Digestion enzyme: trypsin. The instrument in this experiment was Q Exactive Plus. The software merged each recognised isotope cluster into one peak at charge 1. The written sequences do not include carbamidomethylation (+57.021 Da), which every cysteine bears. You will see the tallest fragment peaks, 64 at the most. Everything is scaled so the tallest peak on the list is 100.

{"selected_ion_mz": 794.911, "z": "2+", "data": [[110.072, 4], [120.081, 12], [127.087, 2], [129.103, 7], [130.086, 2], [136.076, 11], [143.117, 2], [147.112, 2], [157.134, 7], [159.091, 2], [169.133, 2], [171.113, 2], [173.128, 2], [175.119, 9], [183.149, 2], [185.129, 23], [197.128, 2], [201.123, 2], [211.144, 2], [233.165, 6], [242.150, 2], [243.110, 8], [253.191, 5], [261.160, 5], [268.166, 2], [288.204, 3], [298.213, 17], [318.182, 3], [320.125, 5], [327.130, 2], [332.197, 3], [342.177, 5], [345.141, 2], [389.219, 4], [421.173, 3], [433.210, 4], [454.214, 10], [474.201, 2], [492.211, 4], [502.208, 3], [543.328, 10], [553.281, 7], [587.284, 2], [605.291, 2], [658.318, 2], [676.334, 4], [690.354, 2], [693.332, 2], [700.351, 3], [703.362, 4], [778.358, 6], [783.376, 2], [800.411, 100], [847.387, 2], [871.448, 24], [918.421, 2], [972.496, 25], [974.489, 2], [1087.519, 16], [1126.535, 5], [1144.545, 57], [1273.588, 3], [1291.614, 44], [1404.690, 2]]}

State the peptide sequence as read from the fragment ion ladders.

A precursor at m/z 794.911 with charge 2+ means a neutral mass of 1587.807 Da.

y ions, from the C-terminus, starting at water plus a proton (19.018):
y1 175.119: +156.101 = R
y2 288.204: +113.085 = L/I
y? 543.328: +255.124 = unidentified residues
y? 703.362: +160.034 = C(+57.02)
y? 800.411: +97.049 = P
y? 871.448: +71.037 = A
y? 972.496: +101.048 = T
y? 1087.519: +115.023 = D
y? 1144.545: +57.026 = G
y? 1291.614: +147.069 = F
y? 1404.690: +113.076 = L/I
Interval from the last y ion to the full peptide (MH+): 184.12 = a gap that may be A + L/I (this step gives no order)

The b ladder begins at 1.007 (a proton) and is read from the N-terminus:
b2 185.129: +184.122 = a gap that may be A + L/I (this step gives no order)
b3 298.213: +113.084 = L/I

That gives <184.122>LFGDTAPC<255.124>LR; these steps do not settle the rest. L stands for leucine or isoleucine, which have the same mass.

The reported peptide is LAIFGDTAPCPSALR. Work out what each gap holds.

184.122 = LA (calculated 184.121)
255.124 = PSA (calculated 255.122)
The peptide's calculated mass is 1587.808 Da.

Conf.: 0.99
Identified fragments:
120.081	Imm-F
157.134	a2
175.119	y1
185.129	b2
233.165	int IF-CO
261.160	int IF
288.204	y2
298.213	b3
318.182	int IFG
320.125	int FGD
332.197	int AIF
345.141	int GDTA
389.219	int AIFG
421.173	int FGDT
433.210	int IFGD
543.328	y5
703.362	y6
800.411	y7
871.448	y8
972.496	y9
1087.519	y10
1126.535	y11-H2O
1144.545	y11
1291.614	y12
1404.690	y13